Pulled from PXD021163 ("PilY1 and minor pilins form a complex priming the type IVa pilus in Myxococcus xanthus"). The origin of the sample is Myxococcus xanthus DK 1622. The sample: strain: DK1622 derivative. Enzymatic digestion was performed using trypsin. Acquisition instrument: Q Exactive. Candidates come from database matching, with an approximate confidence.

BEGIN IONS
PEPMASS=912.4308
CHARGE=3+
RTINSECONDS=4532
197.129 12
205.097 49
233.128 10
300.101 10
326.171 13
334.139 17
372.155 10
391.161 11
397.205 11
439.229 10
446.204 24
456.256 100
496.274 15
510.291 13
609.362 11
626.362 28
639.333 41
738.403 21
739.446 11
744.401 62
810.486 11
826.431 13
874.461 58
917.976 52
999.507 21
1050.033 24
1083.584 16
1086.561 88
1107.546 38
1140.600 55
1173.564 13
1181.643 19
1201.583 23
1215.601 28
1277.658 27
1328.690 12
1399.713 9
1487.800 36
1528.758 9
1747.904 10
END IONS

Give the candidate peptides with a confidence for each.
- GFEGMDTYSPYPLHGGSEALGLPPSR | confident

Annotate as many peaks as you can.
205.097 = b2; 334.139 = b3; 391.161 = b4; 439.229 = y4-NH3; 456.256 = y4; 626.362 = y6; 639.333 = y13²⁺; 739.446 = y7; 744.401 = y15²⁺; 810.486 = y8; 874.461 = y17²⁺; 917.976 = y18²⁺; 999.507 = y19²⁺; 1050.033 = y20²⁺; 1083.584 = y11; 1107.546 = y21²⁺; 1140.600 = y12; 1201.583 = y23²⁺; 1277.658 = y13; 1487.800 = y15; 1747.904 = y17

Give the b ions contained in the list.
b2, b3 and b4.